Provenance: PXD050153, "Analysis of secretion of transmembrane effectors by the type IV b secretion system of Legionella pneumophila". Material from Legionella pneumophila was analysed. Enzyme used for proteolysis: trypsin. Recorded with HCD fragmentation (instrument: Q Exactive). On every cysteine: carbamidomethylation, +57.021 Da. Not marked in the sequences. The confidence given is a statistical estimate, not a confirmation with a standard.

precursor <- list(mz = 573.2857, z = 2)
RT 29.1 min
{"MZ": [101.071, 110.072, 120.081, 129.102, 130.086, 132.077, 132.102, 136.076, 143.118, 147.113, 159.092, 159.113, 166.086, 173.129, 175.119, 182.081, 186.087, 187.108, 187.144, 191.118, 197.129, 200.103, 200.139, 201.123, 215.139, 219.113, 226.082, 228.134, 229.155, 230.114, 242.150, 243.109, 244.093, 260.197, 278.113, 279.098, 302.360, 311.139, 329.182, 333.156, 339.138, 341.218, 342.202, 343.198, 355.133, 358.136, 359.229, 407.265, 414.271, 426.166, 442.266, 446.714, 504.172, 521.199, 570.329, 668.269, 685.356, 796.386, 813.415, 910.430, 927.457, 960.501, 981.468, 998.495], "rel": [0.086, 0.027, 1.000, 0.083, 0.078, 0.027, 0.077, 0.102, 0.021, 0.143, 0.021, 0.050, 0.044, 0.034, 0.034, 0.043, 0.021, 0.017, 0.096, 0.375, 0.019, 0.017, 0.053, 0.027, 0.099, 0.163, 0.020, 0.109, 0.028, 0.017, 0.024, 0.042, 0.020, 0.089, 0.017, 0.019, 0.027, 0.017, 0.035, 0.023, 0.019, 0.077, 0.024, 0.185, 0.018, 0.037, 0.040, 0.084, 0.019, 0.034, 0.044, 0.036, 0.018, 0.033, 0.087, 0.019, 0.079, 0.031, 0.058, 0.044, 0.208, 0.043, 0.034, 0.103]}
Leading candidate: FANQDYFLK
Posterior probability: 99%
PTMs: none | Molecular formula: C55H76N12O15 | Error: +1.3 ppm | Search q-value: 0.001 | Protein's organism: Legionella pneumophila | Observed mass: 1144.557 Da | Residues whose order the peaks leave open: none
Peak labels:
147.113	y1
260.197	y2
407.265	y3
570.329	y4
685.356	y5
813.415	y6
927.457	y7
998.495	y8
219.113	b2
333.156	b3
129.102	y1-H2O
130.086	y1-NH3
796.386	y6-NH3
910.430	y7-NH3
981.468	y8-NH3
191.118	a2
186.087	internal-AN
243.109	internal-NQ
244.093	internal-QD
279.098	internal-DY
311.139	internal-YF
358.136	internal-NQD
426.166	internal-DYF
521.199	internal-NQDY
101.071	Q immonium
120.081	F immonium
136.076	Y immonium